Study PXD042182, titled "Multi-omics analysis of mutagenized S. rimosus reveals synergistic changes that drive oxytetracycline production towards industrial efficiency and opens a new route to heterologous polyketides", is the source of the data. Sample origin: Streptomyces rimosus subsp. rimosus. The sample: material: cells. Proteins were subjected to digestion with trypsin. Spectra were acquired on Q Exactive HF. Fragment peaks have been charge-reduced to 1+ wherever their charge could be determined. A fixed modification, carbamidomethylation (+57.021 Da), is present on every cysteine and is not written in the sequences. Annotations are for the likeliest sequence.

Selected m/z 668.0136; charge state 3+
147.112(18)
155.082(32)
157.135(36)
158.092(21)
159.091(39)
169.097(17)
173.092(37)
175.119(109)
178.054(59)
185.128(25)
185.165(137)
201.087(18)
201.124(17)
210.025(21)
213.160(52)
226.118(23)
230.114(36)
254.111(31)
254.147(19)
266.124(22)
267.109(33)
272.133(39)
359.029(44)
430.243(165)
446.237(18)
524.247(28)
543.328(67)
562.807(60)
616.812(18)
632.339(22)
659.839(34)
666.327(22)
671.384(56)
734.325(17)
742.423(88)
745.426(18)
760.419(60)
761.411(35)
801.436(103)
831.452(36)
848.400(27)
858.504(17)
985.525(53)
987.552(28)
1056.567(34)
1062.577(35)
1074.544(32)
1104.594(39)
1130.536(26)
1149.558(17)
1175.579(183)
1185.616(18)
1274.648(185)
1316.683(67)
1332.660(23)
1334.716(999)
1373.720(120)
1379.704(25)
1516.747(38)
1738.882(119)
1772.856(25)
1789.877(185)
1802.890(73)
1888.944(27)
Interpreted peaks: 175.12: y1; 430.24: y4; 543.33: y5; 671.38: y6; 742.42: y7; 985.53: y9; 1056.57: y10; 1185.62: y11; 1379.70: y13; 1516.75: y14; 1789.88: y17; 1888.94: y18; 213.16: b2; 1074.54: b11; 666.33: b13++; 158.09: y1-NH3; 1772.86: y17-NH3; 185.17: a2; 159.09: immonium W
Sequence: IVATTHGHEAGWAQLPASR
Assignment confidence: confident, 99%
Mods: none
Formula: C88H136N28O26
Error: +0.5 ppm
Explained intensity: 29%
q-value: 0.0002
Neutral mass: 2001.019 Da
Stretches of unproven order: A3-T5, G7-H8, P16-S18